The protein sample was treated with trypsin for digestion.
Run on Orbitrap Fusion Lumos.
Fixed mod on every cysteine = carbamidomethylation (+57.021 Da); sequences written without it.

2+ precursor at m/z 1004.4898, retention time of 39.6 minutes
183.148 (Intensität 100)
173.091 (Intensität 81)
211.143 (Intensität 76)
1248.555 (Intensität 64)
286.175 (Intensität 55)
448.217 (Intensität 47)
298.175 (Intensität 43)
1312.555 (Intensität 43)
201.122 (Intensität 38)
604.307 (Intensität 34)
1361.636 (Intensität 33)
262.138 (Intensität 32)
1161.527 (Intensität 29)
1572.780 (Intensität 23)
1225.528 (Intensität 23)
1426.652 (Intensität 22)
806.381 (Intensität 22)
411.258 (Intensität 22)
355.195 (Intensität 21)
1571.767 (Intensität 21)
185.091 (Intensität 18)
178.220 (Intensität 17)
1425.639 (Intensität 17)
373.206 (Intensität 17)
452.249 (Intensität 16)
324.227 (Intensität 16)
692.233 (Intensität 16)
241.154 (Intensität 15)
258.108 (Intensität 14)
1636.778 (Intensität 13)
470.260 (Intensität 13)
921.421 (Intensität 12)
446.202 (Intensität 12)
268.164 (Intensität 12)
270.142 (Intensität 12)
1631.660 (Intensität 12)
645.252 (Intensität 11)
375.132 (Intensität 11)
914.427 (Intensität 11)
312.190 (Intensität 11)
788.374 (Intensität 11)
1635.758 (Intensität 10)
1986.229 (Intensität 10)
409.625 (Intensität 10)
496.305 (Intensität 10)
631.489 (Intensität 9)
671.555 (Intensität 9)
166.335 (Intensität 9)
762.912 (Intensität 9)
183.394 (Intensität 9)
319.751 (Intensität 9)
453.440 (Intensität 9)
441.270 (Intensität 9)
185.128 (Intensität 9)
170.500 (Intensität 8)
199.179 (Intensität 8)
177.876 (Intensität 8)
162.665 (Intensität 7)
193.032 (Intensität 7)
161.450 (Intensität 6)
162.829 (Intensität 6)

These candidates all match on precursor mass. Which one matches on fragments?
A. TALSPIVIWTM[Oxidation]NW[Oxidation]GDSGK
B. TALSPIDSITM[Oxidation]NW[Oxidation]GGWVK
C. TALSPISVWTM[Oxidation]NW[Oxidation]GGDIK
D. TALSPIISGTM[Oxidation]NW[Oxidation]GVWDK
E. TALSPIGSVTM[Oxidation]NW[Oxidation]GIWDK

The peptide is TALSPIISGTM[Oxidation]NW[Oxidation]GVWDK (D). Looking at matched b and y ions, we get 6 for A, 6 for B, 6 for C, 12 for D and 8 for E.

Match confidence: good
Ions assigned:
173.091  b2
262.138  y2
268.164  b3-H2O
286.175  b3
298.175  internal LSP
324.227  internal PII
355.195  b4-H2O
373.206  b4
411.258  internal LSPI
448.217  y3
452.249  b5-H2O
470.260  b5
604.307  y5
788.374  y6-H2O
806.381  y6
1161.527  y10-CH4SO
1225.528  y10
1248.555  y11-CH4SO
1312.555  y11
1361.636  y12-CH4SO
1425.639  y12
1426.652  y12 isotope
1571.767  y14-CH4SO
1572.780  y14-CH4SO isotope
1635.758  y14